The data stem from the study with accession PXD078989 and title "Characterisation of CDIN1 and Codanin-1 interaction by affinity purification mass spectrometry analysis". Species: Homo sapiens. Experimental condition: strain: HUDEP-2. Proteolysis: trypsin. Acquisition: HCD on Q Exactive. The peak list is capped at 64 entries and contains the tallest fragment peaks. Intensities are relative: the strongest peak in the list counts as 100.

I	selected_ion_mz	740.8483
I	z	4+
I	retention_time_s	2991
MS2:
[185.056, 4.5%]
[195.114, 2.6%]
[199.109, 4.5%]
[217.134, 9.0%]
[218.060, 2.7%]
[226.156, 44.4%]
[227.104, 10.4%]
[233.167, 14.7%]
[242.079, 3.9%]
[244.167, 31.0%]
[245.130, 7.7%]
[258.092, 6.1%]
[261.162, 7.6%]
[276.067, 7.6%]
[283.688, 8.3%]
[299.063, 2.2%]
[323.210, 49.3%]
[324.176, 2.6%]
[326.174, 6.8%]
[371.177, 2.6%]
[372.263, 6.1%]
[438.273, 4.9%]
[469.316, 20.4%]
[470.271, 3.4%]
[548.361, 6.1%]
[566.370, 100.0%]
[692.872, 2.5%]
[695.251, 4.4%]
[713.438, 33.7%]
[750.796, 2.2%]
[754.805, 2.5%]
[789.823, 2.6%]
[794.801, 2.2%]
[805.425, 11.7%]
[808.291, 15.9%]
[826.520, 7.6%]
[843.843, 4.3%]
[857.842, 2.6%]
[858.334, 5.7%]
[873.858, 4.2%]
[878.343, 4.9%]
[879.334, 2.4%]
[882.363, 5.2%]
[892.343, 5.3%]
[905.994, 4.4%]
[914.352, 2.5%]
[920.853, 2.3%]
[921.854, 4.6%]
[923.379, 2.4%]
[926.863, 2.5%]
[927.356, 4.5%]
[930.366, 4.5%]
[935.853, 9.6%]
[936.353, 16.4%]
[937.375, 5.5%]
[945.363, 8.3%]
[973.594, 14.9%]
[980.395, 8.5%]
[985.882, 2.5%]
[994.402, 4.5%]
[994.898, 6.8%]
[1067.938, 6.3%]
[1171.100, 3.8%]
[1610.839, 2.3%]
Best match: DC(+57.02)GC(+57.02)KPC(+57.02)IC(+57.02)TVPEVSSVFIFPPKPK + a potassium ion in place of a proton (+37.956 Da) (site open) (prob. 0.40); alternatively something unlisted (prob. 0.60)
Precursor neutral mass: 2959.364 Da
Matched peaks: y5 at 566.370; int(PPK) at 323.210; y2-H2O at 226.156; y6 at 713.438; y2 at 244.167; y4 at 469.316; b16-NH3++ at 936.353; b13++ at 808.291; y8 at 973.594; int(FI-CO) at 233.167; y14++ at 805.425; b16-H2O++ at 935.853; int(FP-CO) at 217.134; y5++ at 283.688; int(FP) at 245.130; y7 at 826.520; b2 at 276.067; int(FI) at 261.162; b17++ iso1 at 994.898; b18++ at 1067.938; y3 at 372.263; int(PC(+57.02)) at 258.092; b15-H2O++ at 892.343; b17++ at 994.402; int(C(+57.02)G) at 218.060; int(PC(+57.02)I) at 371.177; int(PP) at 195.114; b17-NH3++ at 985.882